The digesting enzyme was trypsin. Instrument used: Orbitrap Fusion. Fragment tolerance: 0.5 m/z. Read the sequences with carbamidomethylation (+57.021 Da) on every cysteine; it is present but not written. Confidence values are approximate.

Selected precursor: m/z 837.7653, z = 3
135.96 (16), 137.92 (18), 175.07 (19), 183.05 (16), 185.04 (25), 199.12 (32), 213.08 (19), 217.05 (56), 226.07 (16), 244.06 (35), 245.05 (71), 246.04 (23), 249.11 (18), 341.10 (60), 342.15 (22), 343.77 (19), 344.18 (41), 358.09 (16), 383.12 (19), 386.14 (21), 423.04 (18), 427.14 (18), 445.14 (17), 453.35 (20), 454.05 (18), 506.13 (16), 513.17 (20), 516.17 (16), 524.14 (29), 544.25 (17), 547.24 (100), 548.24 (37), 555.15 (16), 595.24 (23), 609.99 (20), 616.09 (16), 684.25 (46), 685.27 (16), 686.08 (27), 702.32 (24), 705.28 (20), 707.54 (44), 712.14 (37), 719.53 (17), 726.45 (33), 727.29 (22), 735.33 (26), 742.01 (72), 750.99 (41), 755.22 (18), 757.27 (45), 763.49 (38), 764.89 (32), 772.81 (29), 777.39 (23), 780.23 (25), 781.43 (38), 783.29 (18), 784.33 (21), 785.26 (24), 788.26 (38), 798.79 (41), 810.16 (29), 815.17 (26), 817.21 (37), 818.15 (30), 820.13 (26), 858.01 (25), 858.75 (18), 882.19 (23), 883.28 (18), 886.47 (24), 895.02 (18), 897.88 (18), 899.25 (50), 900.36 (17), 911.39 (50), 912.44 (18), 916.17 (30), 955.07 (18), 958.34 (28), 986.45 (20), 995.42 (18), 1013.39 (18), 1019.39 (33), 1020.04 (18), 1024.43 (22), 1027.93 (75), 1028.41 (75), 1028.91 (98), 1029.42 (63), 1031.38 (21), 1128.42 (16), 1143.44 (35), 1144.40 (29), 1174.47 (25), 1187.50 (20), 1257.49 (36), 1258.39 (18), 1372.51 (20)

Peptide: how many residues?
Residues: 21.

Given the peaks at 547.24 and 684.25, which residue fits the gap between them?
A gap of 137.01 fits histidine (H), residue mass 137.06.

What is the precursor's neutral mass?
2510.274 Da = 3 × (m/z − 1.00728).

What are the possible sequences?
MLVLPPSQNQSEYIQVHPQFR [very strong]

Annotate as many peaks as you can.
135.96 [Imm-Y] | 175.07 [y1] | 217.05 [a2] | 245.05 [b2] | 344.18 [b3] | 547.24 [y4] | 548.24 [y4 isotope] | 684.25 [y5] | 685.27 [y5 isotope] | 702.32 [y11^2+] | 735.33 [b13-H2O^2+] | 783.29 [y6] | 911.39 [y7] | 912.44 [y7 isotope] | 1024.43 [y8] | 1028.41 [y17^2+] | 1031.38 [b18^2+] | 1187.50 [y9]

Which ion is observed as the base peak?
The signal at m/z 547.24 is annotated y4: the last 4 residues (PQFR), charge 1+.